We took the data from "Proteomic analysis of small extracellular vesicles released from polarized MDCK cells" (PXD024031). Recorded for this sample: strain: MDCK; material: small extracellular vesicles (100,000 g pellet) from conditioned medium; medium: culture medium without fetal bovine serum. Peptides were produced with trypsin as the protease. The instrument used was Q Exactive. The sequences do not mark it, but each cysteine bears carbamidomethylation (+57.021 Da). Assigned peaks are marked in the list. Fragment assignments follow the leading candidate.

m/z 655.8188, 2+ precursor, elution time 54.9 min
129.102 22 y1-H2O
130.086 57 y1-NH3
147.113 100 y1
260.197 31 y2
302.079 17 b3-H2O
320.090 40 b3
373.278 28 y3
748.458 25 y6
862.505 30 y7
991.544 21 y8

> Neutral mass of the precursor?
Take the m/z, subtract 1.00728, multiply what remains by 2, and you get 1309.623 Da.

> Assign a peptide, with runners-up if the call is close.
GDM(ox)ENEFVLIK (0.99)

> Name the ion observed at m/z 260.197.
m/z 260.197 is assigned as y2, that is, the last 2 residues (IK), charge 1+.